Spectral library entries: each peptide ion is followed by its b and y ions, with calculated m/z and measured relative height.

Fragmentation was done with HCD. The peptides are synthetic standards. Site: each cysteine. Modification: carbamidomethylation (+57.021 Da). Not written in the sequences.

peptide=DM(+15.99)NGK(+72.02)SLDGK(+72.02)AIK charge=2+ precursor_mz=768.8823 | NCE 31
147.113|0.69 y1
260.197|0.27 y2
263.070|0.45 b2
331.234|0.34 y3
377.113|0.16 b3
434.134|0.19 b4
475.200|0.03 b8++
531.350|0.02 y4
552.319|0.04 y9++
588.372|0.41 y5
634.250|0.10 b5
637.851|0.04 y11++
703.398|0.40 y6
711.369|0.14 y12++
721.282|0.01 b6
816.483|0.39 y7
903.515|1.00 y8
1103.631|0.16 y9
1160.652|0.22 y10
1274.695|0.30 y11
1277.568|0.01 b11

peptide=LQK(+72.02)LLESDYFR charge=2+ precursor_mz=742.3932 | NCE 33
175.119|0.16 y1
242.150|0.31 b2
322.187|0.05 y2
442.266|0.67 b3
485.251|0.40 y3
555.350|0.08 b4
600.278|0.07 y4
621.822|0.02 y9++
668.434|0.01 b5
687.310|0.40 y5
816.352|0.59 y6
929.436|1.00 y7
1042.520|0.90 y8
1242.636|0.97 y9
1370.695|0.02 y10

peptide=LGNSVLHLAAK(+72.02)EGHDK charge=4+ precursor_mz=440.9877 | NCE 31
147.113|1.00 y1
171.113|0.13 b2
200.103|0.01 y3++
228.614|0.07 y4++
262.140|0.10 y2
285.156|0.01 b3
361.203|0.03 b7++
393.193|0.11 y6++
393.204|0.11 y10+++
399.199|0.02 y3
428.712|0.09 y7++
456.220|0.15 y4
463.921|0.03 y12+++
464.230|0.07 y8++
492.932|0.02 y13+++
520.772|0.11 y9++
538.946|0.06 b15+++
585.263|0.18 y5
589.302|0.21 y10++
645.844|0.13 y11++
695.378|0.13 y12++
738.894|0.25 y13++
785.379|0.06 y6
795.915|0.03 y14++
856.416|0.11 y7
905.520|0.03 b9
927.453|0.21 y8
1040.537|0.07 y9

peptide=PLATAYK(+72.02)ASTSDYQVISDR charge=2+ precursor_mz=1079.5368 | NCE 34
175.119|0.59 y1
211.144|0.46 b2
282.181|0.53 b3
377.178|0.34 y3
383.229|0.26 b4
454.266|0.22 b5
490.262|0.27 y4
589.330|0.18 y5
617.329|0.15 b6
717.389|0.06 y6
817.445|0.07 b7
880.452|0.44 y7
888.483|0.05 b8
995.479|0.11 y8
1082.511|0.17 y9
1270.591|0.65 y11
1341.628|1.00 y12
1541.744|0.47 y13
1704.807|0.32 y14
1775.845|0.16 y15
1876.892|0.08 y16

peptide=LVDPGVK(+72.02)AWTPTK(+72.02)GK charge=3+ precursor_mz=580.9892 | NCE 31
147.113|0.08 y1
204.134|0.01 y2
213.160|0.04 b2
301.679|0.02 y5++
328.187|0.04 b3
391.226|0.02 b7++
404.250|0.01 y3
425.239|0.02 b4
482.261|0.02 b5
505.298|0.01 y4
519.785|0.01 b9++
580.819|0.11 y9++
581.329|1.00 b6
602.351|0.03 y5
669.359|0.02 b12++
703.398|0.02 y6
707.390|0.01 y12++
797.927|0.01 b14++
852.483|0.01 b8
889.478|0.01 y7
960.515|0.01 y8
1038.562|0.01 b9
1139.609|0.01 b10
1316.721|0.01 y11

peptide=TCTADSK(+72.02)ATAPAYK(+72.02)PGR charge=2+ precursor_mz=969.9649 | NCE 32
175.119|0.36 y1
232.140|0.02 y2
329.193|0.62 y3
529.309|0.24 y4
636.229|0.01 b6
692.373|0.02 y5
763.410|0.01 y6
860.462|1.00 y7
882.909|0.04 b16++
907.383|0.01 b8
931.500|0.22 y8
1032.547|0.30 y9
1103.584|0.26 y10
1303.700|0.21 y11
1390.733|0.09 y12
1505.759|0.06 y13
1576.797|0.13 y14

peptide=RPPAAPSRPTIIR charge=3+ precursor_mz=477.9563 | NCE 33
175.119|0.95 y1
247.148|0.02 b5++
254.161|0.02 b2
288.203|0.04 y2
295.674|0.03 b6++
300.197|0.10 y5++
401.287|0.05 y3
417.241|0.26 b8++
422.251|0.12 b4
470.290|0.08 y8++
493.288|0.42 b5
502.335|0.08 y4
505.809|0.03 y9++
516.291|0.14 b10++
541.327|0.11 y10++
572.833|0.26 b11++
589.854|0.64 y11++
599.388|0.68 y5
629.375|0.21 b12++
638.380|1.00 y12++
677.373|0.07 b7